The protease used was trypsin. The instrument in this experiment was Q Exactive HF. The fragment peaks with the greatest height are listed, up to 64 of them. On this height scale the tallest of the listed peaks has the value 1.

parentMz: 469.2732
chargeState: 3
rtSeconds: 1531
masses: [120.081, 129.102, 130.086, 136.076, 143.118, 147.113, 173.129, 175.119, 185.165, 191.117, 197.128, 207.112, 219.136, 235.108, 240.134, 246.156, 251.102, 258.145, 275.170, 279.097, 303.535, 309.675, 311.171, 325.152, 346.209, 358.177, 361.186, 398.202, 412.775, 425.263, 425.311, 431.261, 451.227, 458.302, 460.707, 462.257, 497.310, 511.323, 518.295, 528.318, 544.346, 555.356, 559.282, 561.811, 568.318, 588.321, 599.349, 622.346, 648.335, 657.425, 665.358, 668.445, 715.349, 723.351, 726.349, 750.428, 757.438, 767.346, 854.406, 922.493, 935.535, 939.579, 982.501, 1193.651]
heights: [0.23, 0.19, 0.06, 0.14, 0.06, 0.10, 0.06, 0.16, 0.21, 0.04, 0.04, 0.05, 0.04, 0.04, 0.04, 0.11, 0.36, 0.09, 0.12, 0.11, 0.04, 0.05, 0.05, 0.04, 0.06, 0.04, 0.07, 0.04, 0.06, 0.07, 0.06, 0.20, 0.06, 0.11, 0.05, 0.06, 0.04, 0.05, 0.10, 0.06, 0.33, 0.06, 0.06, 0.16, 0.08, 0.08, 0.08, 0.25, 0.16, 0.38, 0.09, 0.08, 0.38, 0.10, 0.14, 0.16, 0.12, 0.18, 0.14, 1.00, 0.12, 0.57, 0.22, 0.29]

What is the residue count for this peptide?
The peptide is 14 residues long.

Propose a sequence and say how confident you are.
LVASIGDKYLAGAK
Reliability: 0.99

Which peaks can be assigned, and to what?
129.102 [y1-H2O], 130.086 [y1-NH3], 136.076 [imm Y], 147.113 [y1], 185.165 [a2], 258.145 [y3-NH3], 275.170 [y3], 346.209 [y4], 518.295 [y10²⁺], 561.811 [y11²⁺], 588.321 [y12-H2O²⁺], 622.346 [y6], 922.493 [y9], 1193.651 [y12]

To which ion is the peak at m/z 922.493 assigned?
m/z 922.493 is assigned as y9, that is, the last 9 residues (GDKYLAGAK), charge 1+.

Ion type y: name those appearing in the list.
y1, y3, y4, y6, y9, y10, y11 and y12.

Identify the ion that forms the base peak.
The peak at m/z 922.493 is assigned to y9, which represents the last 9 residues (GDKYLAGAK), charge 1+.

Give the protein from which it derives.
Uncharacterized protein (CHLRE_16g670973v5, A8JBE2), residues 135 to 148.